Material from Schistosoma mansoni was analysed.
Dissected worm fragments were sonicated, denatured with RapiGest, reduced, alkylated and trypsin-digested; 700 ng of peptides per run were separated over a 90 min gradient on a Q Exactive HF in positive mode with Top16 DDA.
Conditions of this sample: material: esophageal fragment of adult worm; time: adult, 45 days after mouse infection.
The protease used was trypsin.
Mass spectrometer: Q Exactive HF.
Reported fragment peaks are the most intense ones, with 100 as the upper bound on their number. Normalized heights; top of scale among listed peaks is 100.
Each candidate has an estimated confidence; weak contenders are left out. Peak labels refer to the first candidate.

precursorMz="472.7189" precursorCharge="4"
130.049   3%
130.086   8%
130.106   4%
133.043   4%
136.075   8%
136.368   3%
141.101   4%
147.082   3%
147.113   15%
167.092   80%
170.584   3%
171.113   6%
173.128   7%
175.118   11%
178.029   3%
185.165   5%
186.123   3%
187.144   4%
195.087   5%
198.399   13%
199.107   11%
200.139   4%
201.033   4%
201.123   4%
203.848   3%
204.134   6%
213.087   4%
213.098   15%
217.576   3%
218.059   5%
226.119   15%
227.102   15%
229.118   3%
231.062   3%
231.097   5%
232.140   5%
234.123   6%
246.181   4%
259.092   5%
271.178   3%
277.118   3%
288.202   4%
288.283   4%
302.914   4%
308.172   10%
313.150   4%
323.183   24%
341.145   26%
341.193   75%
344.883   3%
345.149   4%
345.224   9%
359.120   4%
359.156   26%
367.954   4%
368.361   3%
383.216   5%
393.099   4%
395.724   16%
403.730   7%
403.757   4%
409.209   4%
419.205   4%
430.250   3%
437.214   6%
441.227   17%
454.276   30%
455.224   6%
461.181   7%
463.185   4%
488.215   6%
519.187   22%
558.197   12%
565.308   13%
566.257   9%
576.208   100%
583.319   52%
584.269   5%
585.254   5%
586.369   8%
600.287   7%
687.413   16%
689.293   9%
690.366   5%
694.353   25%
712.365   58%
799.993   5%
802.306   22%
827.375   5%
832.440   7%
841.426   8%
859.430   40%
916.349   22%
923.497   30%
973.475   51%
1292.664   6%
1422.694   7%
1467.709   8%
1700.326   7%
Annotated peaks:
- 130.086: y1-NH3
- 133.043: C(cam) immonium
- 147.113: y1
- 171.113: b2
- 323.183: y2-H2O
- 341.145: int(PEN)
- 341.193: y2
- 345.149: b6 2+
- 359.156: int(KDD)
- 419.205: int(EIH[Carbamidomethyl]-H2O)
- 437.214: int(EIH[Carbamidomethyl])
- 441.227: b4-H2O
- 454.276: y3
- 461.181: int(GC[Carbamidomethyl]KD)
- 488.215: int(PENF)
- 519.187: int(C[Carbamidomethyl]KDD)
- 565.308: y4-H2O
- 566.257: int(EEIH[Carbamidomethyl])
- 583.319: y4
- 600.287: y9 2+
- 689.293: b6
- 694.353: y5-H2O
- 712.365: y5
- 841.426: y6-H2O
- 859.430: y6
- 973.475: y7
Top candidate: IGC[Carbamidomethyl]KDDPENFEEIH[Carbamidomethyl]K
Match confidence: more likely than not, 75%